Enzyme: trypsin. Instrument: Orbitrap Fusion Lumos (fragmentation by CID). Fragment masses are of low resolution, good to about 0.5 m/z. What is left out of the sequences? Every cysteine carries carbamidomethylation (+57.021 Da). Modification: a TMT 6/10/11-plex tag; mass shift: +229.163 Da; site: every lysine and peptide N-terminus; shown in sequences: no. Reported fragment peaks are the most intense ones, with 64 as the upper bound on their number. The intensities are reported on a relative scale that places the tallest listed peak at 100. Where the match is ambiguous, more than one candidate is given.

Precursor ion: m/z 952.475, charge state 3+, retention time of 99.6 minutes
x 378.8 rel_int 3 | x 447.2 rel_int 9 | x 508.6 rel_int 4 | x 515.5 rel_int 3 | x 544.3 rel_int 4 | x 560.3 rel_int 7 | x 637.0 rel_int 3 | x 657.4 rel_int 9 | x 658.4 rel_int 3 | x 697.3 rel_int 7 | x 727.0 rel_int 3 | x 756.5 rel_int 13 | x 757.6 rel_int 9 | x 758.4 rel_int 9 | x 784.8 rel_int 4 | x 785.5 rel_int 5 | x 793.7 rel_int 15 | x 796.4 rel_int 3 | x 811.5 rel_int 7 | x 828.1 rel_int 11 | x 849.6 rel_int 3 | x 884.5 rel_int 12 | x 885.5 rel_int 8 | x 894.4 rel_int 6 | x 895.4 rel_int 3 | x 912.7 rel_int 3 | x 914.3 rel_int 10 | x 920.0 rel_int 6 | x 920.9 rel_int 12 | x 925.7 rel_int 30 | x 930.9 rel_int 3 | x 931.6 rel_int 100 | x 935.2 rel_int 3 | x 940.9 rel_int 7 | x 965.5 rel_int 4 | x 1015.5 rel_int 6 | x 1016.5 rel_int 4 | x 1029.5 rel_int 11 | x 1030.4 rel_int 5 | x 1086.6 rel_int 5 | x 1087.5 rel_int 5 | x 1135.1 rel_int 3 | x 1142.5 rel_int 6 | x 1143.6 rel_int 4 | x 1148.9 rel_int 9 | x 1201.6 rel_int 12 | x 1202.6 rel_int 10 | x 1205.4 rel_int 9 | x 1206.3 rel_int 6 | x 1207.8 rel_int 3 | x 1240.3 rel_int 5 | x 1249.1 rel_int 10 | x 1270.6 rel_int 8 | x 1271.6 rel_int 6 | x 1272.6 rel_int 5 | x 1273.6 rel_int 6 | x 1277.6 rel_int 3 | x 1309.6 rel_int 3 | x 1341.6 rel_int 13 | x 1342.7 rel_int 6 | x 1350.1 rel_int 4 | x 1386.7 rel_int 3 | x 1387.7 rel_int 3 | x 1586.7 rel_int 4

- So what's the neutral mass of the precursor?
  First m/z − 1.00728, then × 3: 2854.403 Da.

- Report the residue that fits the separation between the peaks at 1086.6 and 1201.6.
  The match is aspartate (D): gap 115.0, residue mass 115.0.

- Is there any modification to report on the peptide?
  Yes, report oxidation on M17.

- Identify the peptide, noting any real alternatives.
  1. ENALVQMADANQAQLAM(+15.99)NHLSGQR: 0.99

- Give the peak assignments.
  y4 (447.2) | b3 (544.3) | y5 (560.3) | b4 (657.4) | b4 13C (658.4) | y6 (697.3) | b5 (756.5) | b12^2 (758.4) | b13^2 (793.7) | y7 (811.5) | y15^2 (828.1) | b6 (884.5) | b15^2 (914.3) | y17^2 (920.9) | b7 (1015.5) | b7 13C (1016.5) | y9 (1029.5) | y9 13C (1030.4) | b8 (1086.6) | b8 13C (1087.5) | y10 (1142.5) | y10 13C (1143.6) | b19^2 (1148.9) | b9 (1201.6) | b9 13C (1202.6) | b20^2 (1205.4) | y23^2 or b21^2 (1249.1) | y11 (1270.6) | y11 13C (1271.6) | y12 (1341.6) | y12 13C (1342.7) | b11 (1386.7) | b11 13C (1387.7)

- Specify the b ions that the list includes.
  b3, b4, b5, b6, b7, b8, b9, b11, b12, b13, b15, b19 and b20.

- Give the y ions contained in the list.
  y4, y5, y6, y7, y9, y10, y11, y12, y15 and y17.